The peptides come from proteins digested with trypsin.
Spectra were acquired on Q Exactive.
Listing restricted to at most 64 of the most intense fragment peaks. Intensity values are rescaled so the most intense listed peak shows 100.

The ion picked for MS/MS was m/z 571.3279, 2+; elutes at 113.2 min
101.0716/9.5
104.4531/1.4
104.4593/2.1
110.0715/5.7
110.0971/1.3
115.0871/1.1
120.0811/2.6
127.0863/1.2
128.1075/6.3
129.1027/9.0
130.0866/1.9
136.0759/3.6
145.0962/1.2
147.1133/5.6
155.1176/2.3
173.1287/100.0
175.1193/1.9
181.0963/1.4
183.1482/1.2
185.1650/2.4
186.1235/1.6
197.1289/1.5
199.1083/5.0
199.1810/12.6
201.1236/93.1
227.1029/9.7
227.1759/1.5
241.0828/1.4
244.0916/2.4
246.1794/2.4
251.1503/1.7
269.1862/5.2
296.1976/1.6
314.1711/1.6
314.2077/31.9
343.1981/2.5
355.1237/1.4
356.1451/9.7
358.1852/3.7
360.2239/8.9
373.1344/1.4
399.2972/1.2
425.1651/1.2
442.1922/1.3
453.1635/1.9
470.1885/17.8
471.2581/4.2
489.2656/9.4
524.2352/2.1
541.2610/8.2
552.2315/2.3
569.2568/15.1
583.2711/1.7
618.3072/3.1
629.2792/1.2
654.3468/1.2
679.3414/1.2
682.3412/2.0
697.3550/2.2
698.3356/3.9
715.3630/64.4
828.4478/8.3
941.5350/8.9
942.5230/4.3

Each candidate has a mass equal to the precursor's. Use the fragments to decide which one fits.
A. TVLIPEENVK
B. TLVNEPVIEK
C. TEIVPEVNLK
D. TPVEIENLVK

Choice A (TVLIPEENVK). Matched b and y ions: 11 for A, 4 for B, 1 for C and 3 for D.

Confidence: 0.99
Peak identities: 147.1133 is y1 | 246.1794 is y2 | 360.2239 is y3 | 489.2656 is y4 | 618.3072 is y5 | 715.3630 is y6 | 358.1852 is y6^2+ | 828.4478 is y7 | 941.5350 is y8 | 201.1236 is b2 | 314.2077 is b3 | 129.1027 is y1-H2O | 130.0866 is y1-NH3 | 343.1981 is y3-NH3 | 471.2581 is y4-H2O | 697.3550 is y6-H2O | 698.3356 is y6-NH3 | 296.1976 is b3-H2O | 173.1287 is a2 | 199.1083 is int(PE-CO) | 199.1810 is int(LI-CO) | 227.1029 is int(PE) | 227.1759 is int(LI) | 244.0916 is int(EN) | 355.1237 is int(EEN-H2O) | 356.1451 is int(PEE) | 373.1344 is int(EEN) | 470.1885 is int(PEEN) | 569.2568 is int(PEENV)